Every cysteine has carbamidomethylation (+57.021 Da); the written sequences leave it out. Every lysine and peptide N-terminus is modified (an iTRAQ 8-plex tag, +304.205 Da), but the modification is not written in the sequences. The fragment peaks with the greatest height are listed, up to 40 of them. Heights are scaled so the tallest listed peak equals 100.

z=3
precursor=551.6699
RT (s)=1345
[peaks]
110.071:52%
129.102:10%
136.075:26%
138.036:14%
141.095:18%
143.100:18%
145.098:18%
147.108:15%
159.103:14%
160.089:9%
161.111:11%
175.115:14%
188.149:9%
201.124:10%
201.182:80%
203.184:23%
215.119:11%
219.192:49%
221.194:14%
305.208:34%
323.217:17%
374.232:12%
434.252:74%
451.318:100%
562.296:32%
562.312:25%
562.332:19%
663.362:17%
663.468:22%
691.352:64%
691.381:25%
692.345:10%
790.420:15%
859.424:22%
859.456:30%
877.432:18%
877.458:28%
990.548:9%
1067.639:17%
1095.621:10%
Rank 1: EQEVSLLVK
Estimated confidence: 99%
Next best: none
PTMs: only the fixed ones
Formula: C60[13C]14H129N17[15N]2O22
Monoisotopic mass: 1651.9970 Da
Matched intensity: 38%
Bond coverage: 7 of 8
Order not fixed by the main ion series: L7-V8
Ion assignments: b1 (434.252), y1 (451.318), b2 (562.312), a3 (663.362), y3 (663.468), b3 (691.352), b4 (790.420), b5-H2O (859.456), b5 (877.458), b6 (990.548)

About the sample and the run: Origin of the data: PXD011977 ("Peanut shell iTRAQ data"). Species of origin: Arachis hypogaea. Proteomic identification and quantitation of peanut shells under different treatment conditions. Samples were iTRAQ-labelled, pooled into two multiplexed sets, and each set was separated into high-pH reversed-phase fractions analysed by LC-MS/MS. Experimental condition: run type: fraction series; material: shell; extract: high-pH reversed-phase peptide fraction; itraq channels: mixed treatment conditions. Digest: trypsin. The instrument used was TripleTOF 5600.